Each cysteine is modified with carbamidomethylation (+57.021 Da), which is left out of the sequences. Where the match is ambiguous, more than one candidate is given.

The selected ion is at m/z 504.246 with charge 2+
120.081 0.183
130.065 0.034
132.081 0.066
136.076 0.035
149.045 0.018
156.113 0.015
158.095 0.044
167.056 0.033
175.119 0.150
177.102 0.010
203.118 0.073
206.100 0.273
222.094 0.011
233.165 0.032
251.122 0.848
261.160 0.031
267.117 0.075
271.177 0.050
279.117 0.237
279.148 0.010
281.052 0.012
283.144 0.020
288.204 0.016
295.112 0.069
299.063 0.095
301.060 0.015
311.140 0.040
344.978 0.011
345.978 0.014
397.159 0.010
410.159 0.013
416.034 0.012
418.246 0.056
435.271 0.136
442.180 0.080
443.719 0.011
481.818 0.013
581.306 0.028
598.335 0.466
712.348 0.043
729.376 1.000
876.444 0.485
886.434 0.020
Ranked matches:
  MFMYFLR: confident, 99%
Mods: none
Monoisotopic mass: 1006.4769 Da
Intensity explained: 85%
Cleavages seen: 6 of 6
Precursor neutral mass: 1006.477 Da
Order not shown by the fragments: none
Peak assignments: 120.081 (immonium F), 136.076 (immonium Y), 158.095 (y1-NH3), 175.119 (y1), 233.165 (int(FL-CO)), 251.122 (a2), 261.160 (int(FL)), 267.117 (int(MY-CO)), 271.177 (y2-NH3), 279.117 (b2), 283.144 (int(YF-CO)), 288.204 (y2), 295.112 (int(MY)), 311.140 (int(YF)), 410.159 (b3), 418.246 (y3-NH3), 435.271 (y3), 442.180 (int(FMY)), 581.306 (y4-NH3), 598.335 (y4), 712.348 (y5-NH3), 729.376 (y5), 876.444 (y6)

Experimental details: Sample origin: Homo sapiens. Method used for fragmentation: HCD.